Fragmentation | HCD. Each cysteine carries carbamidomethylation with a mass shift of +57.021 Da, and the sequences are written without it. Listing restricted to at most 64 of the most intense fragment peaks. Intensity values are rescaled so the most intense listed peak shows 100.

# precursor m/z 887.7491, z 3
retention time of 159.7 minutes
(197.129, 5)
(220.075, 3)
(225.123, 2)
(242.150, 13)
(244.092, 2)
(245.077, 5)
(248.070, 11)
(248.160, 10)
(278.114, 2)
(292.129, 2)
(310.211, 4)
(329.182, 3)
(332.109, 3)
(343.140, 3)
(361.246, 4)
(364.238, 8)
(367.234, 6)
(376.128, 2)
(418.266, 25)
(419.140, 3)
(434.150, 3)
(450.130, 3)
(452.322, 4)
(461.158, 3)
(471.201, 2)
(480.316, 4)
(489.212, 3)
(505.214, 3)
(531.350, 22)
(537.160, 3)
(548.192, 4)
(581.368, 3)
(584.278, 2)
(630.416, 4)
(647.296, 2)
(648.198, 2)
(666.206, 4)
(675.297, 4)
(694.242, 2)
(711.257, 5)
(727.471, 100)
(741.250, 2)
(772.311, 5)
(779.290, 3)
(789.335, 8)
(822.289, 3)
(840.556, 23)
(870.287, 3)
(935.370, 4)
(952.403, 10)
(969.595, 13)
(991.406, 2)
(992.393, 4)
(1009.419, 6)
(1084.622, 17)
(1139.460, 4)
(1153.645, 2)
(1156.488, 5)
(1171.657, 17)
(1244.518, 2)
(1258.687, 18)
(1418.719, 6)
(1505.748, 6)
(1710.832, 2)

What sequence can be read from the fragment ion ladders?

Precursor (3+) at m/z 887.7491: neutral mass 2660.225 Da.

From a start of water plus a proton (19.018), the y ions read from the C-terminal end:
y2 248.160: +229.142 = a gap that fits K + T (order open)
y3 361.246: +113.086 = L/I
y4 418.266: +57.020 = G
y5 531.350: +113.084 = L/I
y6 630.416: +99.066 = V
y7 727.471: +97.055 = P
y8 840.556: +113.085 = L/I
y9 969.595: +129.039 = E
y10 1084.622: +115.027 = D
y11 1171.657: +87.035 = S
y12 1258.687: +87.030 = S
y13 1418.719: +160.032 = C(+57.02)
y14 1505.748: +87.029 = S
Spacing between the final y ion and MH+: 1155.48 = an unresolved gap

b ions in order from the N-terminus, measured from a proton (1.007):
b2 242.150: +241.143 = a gap that fits L/I + Q (order open)
b3 329.182: +87.032 = S
b4 489.212: +160.030 = C(+57.02)
b5 675.297: +186.085 = W
b6 789.335: +114.038 = N
b7 952.403: +163.068 = Y
b8 1009.419: +57.016 = G
b9 1156.488: +147.069 = F

So far the sequence reads <241.143>SCWNYGFSCSSDELPVLGL<229.142>, with masses in place of the unread parts. Read L as L or I.

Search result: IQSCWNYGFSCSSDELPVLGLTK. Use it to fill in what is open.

241.143 Da is IQ, whose residues add up to 241.143.
229.142 Da is TK, whose residues add up to 229.143.
Its calculated mass is 2660.225 Da, and the precursor gives 2660.225.

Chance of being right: 0.99
Peak labels: y2 at 248.160 | y3 at 361.246 | y4 at 418.266 | y5 at 531.350 | y6 at 630.416 | y7 at 727.471 | y7++ at 364.238 | y8 at 840.556 | y9 at 969.595 | y10 at 1084.622 | y11 at 1171.657 | y12 at 1258.687 | y13 at 1418.719 | y14 at 1505.748 | b2 at 242.150 | b3 at 329.182 | b4 at 489.212 | b5 at 675.297 | b6 at 789.335 | b7 at 952.403 | b8 at 1009.419 | b9 at 1156.488 | y11-H2O at 1153.645 | b2-NH3 at 225.123 | b4-H2O at 471.201 | b6-NH3 at 772.311 | b7-NH3 at 935.370 | b8-H2O at 991.406 | b8-NH3 at 992.393 | b9-NH3 at 1139.460 | a5 at 647.296 | int PV at 197.129 | int SC-CO at 220.075 | int DE at 245.077 | int SC at 248.070 | int NY at 278.114 | int GFS at 292.129 | int LPV at 310.211 | int SDE at 332.109 | int PVLG at 367.234 | int QSC at 376.128 | int SSDE at 419.140 | int SCW at 434.150 | int CSSD at 450.130 | int CWN at 461.158 | int PVLGL at 480.316 | int SCWN at 548.192 | int PVLGLT at 581.368